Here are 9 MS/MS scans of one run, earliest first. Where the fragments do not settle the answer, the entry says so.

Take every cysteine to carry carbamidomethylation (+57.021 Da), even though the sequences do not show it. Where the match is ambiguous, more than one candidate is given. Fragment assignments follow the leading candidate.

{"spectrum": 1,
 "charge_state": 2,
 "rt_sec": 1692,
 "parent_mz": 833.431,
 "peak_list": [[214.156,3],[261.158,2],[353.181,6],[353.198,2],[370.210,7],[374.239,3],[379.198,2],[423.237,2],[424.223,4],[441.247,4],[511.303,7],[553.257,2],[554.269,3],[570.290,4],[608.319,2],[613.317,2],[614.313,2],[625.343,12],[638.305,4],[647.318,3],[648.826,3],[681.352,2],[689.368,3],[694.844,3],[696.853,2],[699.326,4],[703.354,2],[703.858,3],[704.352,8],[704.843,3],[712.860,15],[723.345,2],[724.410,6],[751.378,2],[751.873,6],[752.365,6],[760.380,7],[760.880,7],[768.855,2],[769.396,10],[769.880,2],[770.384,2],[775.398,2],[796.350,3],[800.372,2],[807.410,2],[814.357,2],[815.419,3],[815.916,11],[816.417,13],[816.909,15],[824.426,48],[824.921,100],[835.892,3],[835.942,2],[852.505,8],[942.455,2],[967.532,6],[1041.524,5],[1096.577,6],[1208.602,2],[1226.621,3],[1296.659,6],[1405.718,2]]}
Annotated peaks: a_2 = 214.156 | y_2 = 261.158 | b_3-NH3 = 353.181 | b_3 = 370.210 | y_3 = 374.239 | b_4-H2O = 423.237 | b_4-NH3 = 424.223 | b_4 = 441.247 | y_4 = 511.303 | b_5-NH3 = 553.257 | b_5 = 570.290 | y_5-NH3 = 608.319 | y_10^2 = 613.317 | y_5 = 625.343 | b_11-NH3^2 = 638.305 | y_11^2 = 648.826 | b_12-NH3^2 = 694.844 | b_6 = 699.326 | b_12^2 = 703.354 | y_12-H2O^2 = 703.858 | y_12-NH3^2 = 704.352 | y_12^2 = 712.860 | y_6 = 724.410 | b_13-H2O^2 = 751.378 | b_13-NH3^2 = 751.873 | b_13^2 = 760.380 | y_13-NH3^2 = 760.880 | y_13^2 = 769.396 | b_7-H2O = 796.350 | b_7 = 814.357 | prec-H2O^2 = 824.426 | prec-NH3^2 = 824.921 | y_7 = 852.505 | b_8 = 942.455 | y_8 = 967.532 | b_9 = 1041.524 | y_9 = 1096.577 | y_10-NH3 = 1208.602 | y_11 = 1296.659 | b_12 = 1405.718
Hits:
- QLQAEEDKVNHINK: low
- QLQAEEDKVNHLNK: low
Leucine and isoleucine cannot be told apart here.

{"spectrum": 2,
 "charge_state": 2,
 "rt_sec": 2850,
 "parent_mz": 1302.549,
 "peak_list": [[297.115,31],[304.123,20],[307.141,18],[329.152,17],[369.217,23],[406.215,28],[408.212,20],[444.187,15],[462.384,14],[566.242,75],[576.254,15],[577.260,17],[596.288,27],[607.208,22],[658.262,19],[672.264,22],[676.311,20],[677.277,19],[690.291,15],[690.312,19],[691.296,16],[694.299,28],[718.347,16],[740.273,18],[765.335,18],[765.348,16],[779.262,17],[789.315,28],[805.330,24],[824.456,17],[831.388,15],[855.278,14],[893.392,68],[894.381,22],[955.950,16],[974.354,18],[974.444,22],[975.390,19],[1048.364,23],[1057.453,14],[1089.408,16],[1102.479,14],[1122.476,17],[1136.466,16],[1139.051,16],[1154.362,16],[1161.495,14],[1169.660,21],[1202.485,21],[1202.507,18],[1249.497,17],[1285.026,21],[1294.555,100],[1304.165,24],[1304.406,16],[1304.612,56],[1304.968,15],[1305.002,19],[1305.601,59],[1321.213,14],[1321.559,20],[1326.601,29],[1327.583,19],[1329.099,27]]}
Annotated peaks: none
Hits: no confident match

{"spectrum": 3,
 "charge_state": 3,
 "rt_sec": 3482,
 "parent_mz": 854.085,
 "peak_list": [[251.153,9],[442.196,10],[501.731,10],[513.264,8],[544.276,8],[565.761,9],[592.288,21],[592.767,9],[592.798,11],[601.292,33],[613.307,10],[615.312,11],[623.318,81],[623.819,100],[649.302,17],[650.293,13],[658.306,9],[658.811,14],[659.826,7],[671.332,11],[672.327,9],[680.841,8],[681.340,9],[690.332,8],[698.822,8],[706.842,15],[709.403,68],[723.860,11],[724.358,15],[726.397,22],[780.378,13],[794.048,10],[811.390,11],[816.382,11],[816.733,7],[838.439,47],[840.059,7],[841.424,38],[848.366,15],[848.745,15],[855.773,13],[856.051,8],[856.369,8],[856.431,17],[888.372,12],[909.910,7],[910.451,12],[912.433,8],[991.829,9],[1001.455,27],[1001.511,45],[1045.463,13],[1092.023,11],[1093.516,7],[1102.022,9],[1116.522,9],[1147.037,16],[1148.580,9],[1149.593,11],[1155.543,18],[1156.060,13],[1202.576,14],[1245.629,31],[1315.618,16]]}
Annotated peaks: b_2 = 251.153 | b_10-H2O^2 = 592.288 | b_10-NH3^2 = 592.767 | b_10^2 = 601.292 | b_5 = 613.307 | y_10^2 = 623.318 | y_10^2 M+1 = 623.819 | b_11-H2O^2 = 649.302 | b_11^2 = 658.306 | y_11-H2O^2 = 671.332 | b_12^2 = 706.842 | y_12^2 = 723.860 | y_12^2 M+1 = 724.358 | b_6 = 726.397 | b_13^2 = 780.378 | y_7 = 838.439 | b_7 = 841.424 | b_8 = 1001.455 | y_8 = 1001.511 | y_19-NH3^2 = 1147.037 | y_9 = 1148.580 | y_19^2 = 1155.543 | y_10 = 1245.629 | b_11 = 1315.618
Hits:
- LHQAYIDCISNPFYEPVTQLK and an aluminium ion in place of three protons (+23.958 Da), position not fixed by the fragments: fairly high

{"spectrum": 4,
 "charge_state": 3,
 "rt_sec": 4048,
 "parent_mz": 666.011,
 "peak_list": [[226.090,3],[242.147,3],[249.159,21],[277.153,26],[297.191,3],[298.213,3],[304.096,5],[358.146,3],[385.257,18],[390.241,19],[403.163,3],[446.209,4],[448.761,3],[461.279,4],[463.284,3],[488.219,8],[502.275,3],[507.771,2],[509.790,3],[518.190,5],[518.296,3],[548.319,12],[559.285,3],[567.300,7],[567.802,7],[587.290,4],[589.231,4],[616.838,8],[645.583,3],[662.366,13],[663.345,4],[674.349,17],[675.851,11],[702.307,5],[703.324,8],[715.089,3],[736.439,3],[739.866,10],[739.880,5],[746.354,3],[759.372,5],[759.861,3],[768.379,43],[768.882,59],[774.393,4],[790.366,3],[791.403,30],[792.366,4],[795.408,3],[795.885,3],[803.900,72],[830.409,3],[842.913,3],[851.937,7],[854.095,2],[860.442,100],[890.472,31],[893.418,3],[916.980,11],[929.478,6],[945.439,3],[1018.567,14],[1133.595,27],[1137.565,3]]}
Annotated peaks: a_2 = 249.159 | b_2 = 277.153 | internal-ILA = 298.213 | internal-GMD = 304.096 | y_3 = 385.257 | b_3 = 390.241 | internal-GMDV = 403.163 | b_4 = 461.279 | y_8^2 = 509.790 | b_5 = 518.296 | y_4 = 548.319 | y_9^2 = 567.300 | y_9^2 M+1 = 567.802 | y_10^2 = 616.838 | y_5 = 662.366 | y_11^2 = 674.349 | y_12^2 = 739.866 | b_7-H2O = 746.354 | y_13-H2O^2 = 759.372 | y_13-NH3^2 = 759.861 | y_13^2 = 768.379 | y_13^2 M+1 = 768.882 | y_6 = 791.403 | y_14^2 = 803.900 | y_15-NH3^2 = 851.937 | y_15^2 = 860.442 | y_7 = 890.472 | y_16^2 = 916.980 | y_8 = 1018.567 | y_9 = 1133.595
Hits:
- YILAGMDVDKVENYPIR: high

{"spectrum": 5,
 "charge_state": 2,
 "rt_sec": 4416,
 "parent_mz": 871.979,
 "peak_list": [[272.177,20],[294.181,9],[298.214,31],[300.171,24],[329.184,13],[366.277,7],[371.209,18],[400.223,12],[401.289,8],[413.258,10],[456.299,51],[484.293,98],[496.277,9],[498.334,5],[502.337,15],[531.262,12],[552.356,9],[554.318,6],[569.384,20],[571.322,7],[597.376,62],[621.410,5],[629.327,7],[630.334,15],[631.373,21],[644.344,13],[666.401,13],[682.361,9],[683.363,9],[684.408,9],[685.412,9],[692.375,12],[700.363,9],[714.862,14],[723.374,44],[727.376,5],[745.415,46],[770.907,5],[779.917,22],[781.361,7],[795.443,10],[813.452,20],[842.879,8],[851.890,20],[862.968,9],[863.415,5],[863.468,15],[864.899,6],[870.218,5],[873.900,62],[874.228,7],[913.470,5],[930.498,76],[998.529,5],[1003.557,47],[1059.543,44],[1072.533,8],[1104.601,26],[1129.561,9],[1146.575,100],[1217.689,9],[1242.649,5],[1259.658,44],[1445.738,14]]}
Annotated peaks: internal-LW-CO = 272.177 | b_3 = 298.214 | internal-LW = 300.171 | internal-ALW = 371.209 | y_3 = 401.289 | internal-LWL = 413.258 | a_4 = 456.299 | b_4 = 484.293 | y_4 = 502.337 | a_5 = 569.384 | b_5 = 597.376 | y_11^2 = 630.334 | y_5 = 631.373 | b_6-H2O = 666.401 | b_6 = 684.408 | y_12-NH3^2 = 714.862 | y_12^2 = 723.374 | y_6 = 745.415 | y_13-H2O^2 = 770.907 | y_13^2 = 779.917 | b_7-H2O = 795.443 | b_7 = 813.452 | prec-H2O^2 = 862.968 | prec-NH3^2 = 863.468 | y_8-NH3 = 913.470 | y_8 = 930.498 | b_9 = 998.529 | y_9 = 1059.543 | y_10-NH3 = 1129.561 | y_10 = 1146.575 | y_11 = 1259.658 | y_12 = 1445.738
Hits:
- IALWLSEGQNETVIR[Methyl]: medium

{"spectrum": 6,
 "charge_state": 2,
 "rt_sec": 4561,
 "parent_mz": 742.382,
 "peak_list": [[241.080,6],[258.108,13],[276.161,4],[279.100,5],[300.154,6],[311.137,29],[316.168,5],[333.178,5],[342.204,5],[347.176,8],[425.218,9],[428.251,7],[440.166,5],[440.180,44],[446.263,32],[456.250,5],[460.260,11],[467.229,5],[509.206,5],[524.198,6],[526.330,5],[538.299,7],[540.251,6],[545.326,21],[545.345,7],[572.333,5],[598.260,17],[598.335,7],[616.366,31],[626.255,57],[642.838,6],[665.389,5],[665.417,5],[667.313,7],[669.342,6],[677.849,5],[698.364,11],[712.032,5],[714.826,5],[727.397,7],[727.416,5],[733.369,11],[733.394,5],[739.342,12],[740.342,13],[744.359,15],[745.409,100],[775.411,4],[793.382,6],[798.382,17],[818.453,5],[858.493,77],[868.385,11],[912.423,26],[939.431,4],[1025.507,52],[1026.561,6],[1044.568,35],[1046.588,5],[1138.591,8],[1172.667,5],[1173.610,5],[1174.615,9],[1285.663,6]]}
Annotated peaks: internal-QE = 258.108 | y_2 = 276.161 | internal-EAV = 300.154 | b_3 = 311.137 | y_3 = 333.178 | y_4-H2O = 428.251 | b_4 = 440.180 | y_4 = 446.263 | y_5 = 545.326 | a_5 = 598.260 | y_6 = 616.366 | b_5 = 626.255 | y_11-NH3^2 = 642.838 | y_12-H2O^2 = 677.849 | y_7-H2O = 727.397 | prec-H2O^2 = 733.369 | b_6 = 739.342 | y_7 = 745.409 | y_8 = 858.493 | b_7 = 868.385 | b_8 = 939.431 | y_9-H2O = 1026.561 | y_9 = 1044.568 | y_10 = 1173.610
Hits:
- [Glu->pyro-Glu]-EAQEWIEAVIGEK: medium

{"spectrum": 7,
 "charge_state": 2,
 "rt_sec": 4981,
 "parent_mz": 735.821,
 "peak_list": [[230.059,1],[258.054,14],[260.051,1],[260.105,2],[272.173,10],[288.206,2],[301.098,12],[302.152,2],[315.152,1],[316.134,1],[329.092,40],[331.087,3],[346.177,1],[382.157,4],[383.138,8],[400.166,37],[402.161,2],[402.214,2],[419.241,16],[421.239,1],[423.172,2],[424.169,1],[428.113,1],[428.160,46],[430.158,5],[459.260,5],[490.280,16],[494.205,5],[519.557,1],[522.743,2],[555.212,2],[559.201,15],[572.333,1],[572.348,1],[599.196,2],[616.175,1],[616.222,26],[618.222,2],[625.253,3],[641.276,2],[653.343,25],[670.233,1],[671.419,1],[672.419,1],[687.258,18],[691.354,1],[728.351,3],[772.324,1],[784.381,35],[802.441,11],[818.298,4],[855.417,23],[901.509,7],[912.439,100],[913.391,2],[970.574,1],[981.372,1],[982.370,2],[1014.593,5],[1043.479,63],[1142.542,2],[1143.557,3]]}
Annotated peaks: a_2 = 230.059 | b_2 = 258.054 | internal-MGA = 260.105 | y_2 = 272.173 | a_3 = 301.098 | internal-AVM = 302.152 | b_3 = 329.092 | a_4 = 400.166 | y_3-NH3 = 402.214 | y_3 = 419.241 | internal-GAMY = 423.172 | b_4 = 428.160 | y_4 = 490.280 | b_5 = 559.201 | b_6-NH3 = 599.196 | b_6 = 616.222 | y_5 = 653.343 | b_7-NH3 = 670.233 | b_7 = 687.258 | y_6 = 784.381 | b_8 = 818.298 | y_7 = 855.417 | y_8 = 912.439 | b_9 = 981.372 | y_9 = 1043.479 | y_10 = 1142.542
Hits:
- CN[Ammonia-loss]AVMGAMYAFPR: medium

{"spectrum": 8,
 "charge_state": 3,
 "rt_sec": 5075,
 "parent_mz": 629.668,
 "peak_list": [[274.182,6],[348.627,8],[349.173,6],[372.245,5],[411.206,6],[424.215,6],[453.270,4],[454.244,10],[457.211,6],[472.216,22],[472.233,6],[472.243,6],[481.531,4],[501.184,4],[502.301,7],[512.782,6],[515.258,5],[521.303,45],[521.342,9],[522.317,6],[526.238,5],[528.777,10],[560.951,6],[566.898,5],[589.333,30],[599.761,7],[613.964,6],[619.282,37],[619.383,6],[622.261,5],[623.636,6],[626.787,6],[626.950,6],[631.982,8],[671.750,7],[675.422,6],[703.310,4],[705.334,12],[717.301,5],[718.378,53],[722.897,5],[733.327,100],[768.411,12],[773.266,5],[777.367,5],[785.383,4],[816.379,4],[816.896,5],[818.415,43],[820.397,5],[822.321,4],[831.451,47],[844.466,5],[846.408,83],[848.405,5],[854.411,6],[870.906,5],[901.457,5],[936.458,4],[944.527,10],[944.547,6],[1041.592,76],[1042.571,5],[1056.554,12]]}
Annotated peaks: none
Hits: not identified

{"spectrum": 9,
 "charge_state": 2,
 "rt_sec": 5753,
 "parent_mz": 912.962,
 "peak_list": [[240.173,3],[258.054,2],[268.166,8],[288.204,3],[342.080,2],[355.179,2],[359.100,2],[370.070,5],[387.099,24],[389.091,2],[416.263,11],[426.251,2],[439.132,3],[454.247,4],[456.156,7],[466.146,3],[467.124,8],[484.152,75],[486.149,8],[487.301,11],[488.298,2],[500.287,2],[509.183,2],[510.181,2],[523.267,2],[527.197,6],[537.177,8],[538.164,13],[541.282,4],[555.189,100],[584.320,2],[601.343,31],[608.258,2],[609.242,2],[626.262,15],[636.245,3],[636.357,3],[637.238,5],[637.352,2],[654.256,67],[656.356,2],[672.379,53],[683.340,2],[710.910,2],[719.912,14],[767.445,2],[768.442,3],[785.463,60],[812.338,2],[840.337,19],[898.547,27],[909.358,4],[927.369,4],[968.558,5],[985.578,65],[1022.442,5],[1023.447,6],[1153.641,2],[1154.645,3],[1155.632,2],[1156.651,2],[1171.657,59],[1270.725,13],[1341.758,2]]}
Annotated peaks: b_2 = 258.054 | internal-PAV = 268.166 | y_2 = 288.204 | a_3 = 359.100 | b_3-NH3 = 370.070 | b_3 = 387.099 | y_3 = 416.263 | internal-PAVW = 454.247 | a_4 = 456.156 | b_4-H2O = 466.146 | b_4-NH3 = 467.124 | b_4 = 484.152 | y_4 = 487.301 | internal-WSIL = 500.287 | b_5-H2O = 537.177 | b_5-NH3 = 538.164 | b_5 = 555.189 | y_5-NH3 = 584.320 | y_5 = 601.343 | a_6 = 626.262 | b_6-H2O = 636.245 | b_6-NH3 = 637.238 | b_6 = 654.256 | y_6 = 672.379 | y_13-H2O^2 = 710.910 | y_13^2 = 719.912 | y_7-NH3 = 768.442 | y_7 = 785.463 | a_7 = 812.338 | b_7 = 840.337 | y_8 = 898.547 | b_8-H2O = 909.358 | b_8 = 927.369 | y_9-NH3 = 968.558 | y_9 = 985.578 | b_9-H2O = 1022.442 | y_10-H2O = 1153.641 | y_10-NH3 = 1154.645 | y_10 = 1171.657 | y_11 = 1270.725 | y_12 = 1341.758
Hits:
- CN[Ammonia-loss]EPAVWSILANAQIR: medium

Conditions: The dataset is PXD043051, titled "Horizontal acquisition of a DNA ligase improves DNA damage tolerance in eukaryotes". The sample was prepared from Adineta vaga. Sample details: material: whole animal soluble protein extract. enzyme=trypsin. Spectra were acquired on timsTOF Pro.